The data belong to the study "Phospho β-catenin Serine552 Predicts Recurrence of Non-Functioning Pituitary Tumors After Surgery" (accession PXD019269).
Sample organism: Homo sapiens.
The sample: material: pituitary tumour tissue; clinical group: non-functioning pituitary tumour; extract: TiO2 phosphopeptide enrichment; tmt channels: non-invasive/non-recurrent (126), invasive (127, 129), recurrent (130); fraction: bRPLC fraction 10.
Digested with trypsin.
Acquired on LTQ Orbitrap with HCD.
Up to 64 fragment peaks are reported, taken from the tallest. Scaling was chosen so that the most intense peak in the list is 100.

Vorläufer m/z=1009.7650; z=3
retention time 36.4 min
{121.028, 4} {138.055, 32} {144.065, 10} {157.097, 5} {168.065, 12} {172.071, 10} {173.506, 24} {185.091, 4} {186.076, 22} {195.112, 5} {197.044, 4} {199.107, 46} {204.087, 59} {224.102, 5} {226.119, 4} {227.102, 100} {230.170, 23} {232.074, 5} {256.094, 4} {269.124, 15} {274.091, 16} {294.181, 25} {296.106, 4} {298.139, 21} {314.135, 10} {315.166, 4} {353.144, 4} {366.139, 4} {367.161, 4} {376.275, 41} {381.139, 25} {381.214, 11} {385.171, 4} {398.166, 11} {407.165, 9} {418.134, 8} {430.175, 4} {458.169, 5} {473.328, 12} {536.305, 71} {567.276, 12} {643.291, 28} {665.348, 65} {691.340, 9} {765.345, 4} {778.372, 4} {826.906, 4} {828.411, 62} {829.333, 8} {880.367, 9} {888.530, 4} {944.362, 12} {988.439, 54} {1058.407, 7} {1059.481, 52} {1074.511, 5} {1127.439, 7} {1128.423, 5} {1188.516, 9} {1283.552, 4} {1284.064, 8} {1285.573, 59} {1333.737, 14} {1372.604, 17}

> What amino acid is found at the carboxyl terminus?
Lysine, K.

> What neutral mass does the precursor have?
Mass (neutral) 3026.273 Da, computed as (m/z − 1.00728) × 3.

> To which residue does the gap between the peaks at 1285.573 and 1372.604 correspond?
The gap is 87.031, which matches serine (S), residue mass 87.032.

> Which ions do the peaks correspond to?
| m/z | ion |
|---|---|
| 157.097 | SP-CO internal |
| 172.071 | b2 |
| 185.091 | SP internal |
| 195.112 | PP internal |
| 199.107 | PE-CO internal |
| 227.102 | PE internal |
| 230.170 | whole tag |
| 232.074 | AC[Carbamidomethyl] internal |
| 269.124 | b3 |
| 294.181 | PPV internal |
| 298.139 | PEA internal |
| 314.135 | SPE internal |
| 315.166 | NSL internal |
| 376.275 | y1 |
| 381.139 | b4-NH3 |
| 381.214 | PPVS internal |
| 385.171 | SPEA internal |
| 398.166 | b4 |
| 458.169 | PEAC[Carbamidomethyl] internal |
| 536.305 | y2 |
| 567.276 | PPVSGE internal |
| 643.291 | y8++ |
| 665.348 | y3 |
| 691.340 | b7 |
| 778.372 | b8 |
| 828.411 | y4 |
| 988.439 | y5 |
| 1059.481 | y6 |
| 1188.516 | y7 |
| 1285.573 | y8 |
| 1372.604 | y9 |

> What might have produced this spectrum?
GNPEPPVSGEM[Oxidation]DDNSLSPEAC[Carbamidomethyl]YEC[Carbamidomethyl]K[TMT6plex]
Certainty: firm

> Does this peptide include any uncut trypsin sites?
No missed cleavages.

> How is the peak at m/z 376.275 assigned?
The signal at m/z 376.275 is annotated y1: the last residue (K), charge 1+.